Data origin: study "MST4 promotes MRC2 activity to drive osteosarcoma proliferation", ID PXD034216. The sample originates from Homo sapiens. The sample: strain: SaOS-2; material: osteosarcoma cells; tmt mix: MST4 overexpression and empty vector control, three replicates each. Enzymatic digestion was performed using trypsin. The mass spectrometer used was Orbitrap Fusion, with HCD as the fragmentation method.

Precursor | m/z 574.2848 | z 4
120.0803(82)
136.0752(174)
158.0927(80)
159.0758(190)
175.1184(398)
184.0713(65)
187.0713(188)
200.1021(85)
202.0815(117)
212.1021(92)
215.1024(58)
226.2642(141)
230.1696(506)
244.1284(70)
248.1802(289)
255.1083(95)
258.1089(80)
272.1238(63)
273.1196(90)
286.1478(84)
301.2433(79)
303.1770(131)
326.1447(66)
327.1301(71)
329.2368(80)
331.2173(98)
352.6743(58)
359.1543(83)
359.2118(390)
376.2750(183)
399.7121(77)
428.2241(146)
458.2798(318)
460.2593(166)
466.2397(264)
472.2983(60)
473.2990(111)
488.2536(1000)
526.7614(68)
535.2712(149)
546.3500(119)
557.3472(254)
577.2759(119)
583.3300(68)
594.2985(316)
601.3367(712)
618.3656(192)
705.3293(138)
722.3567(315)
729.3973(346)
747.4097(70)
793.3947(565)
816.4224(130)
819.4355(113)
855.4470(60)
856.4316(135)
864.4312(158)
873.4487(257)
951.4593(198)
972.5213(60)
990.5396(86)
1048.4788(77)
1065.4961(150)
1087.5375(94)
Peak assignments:
175.1184: y1 +R
303.1770: y2 +Q
466.2397: y3 +Y
594.2985: y4 +Q
722.3567: y5 +Q
793.3947: y6 +A
864.4312: y7 +A
951.4593: y8 +S
1065.4961: y9 +N
359.2118: b1 +(tmt)-E
488.2536: b2 +E
601.3367: b3 +L
729.3973: b4 +Q
816.4224: b5 +S
873.4487: b6 +G
972.5213: b7 +V
1087.5375: b8 +D
158.0927: y1-17
286.1478: y2-17
577.2759: y4-17
705.3293: y5-17
1048.4788: y9-17
583.3300: b3-18
855.4470: b6-18
856.4316: b6-17
331.2173: a1
460.2593: a2
159.0758: internal-SA
184.0713: internal-NS-18
187.0713: internal-DA
200.1021: internal-AQ
202.0815: internal-NS
215.1024: internal-VD
244.1284: internal-SGV
255.1083: internal-QSG-18
258.1089: internal-DAA
272.1238: internal-GVD
273.1196: internal-QSG
359.1543: internal-SGVD
136.0752: Y immonium
230.1696: cleaved tag
Possible sequences:
1) (tmt)-EELQSGVDAANSAAQQYQR	99%
Modifications: a TMT 6/10/11-plex tag on the N-terminus; Calculated monoisotopic mass: 2293.1138 Da; Precursor error: -1.6 ppm; Intensity explained: 74%; Backbone bonds with an ion: 17 of 18; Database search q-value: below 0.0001; Species: Homo sapiens; Neutral mass: 2293.110 Da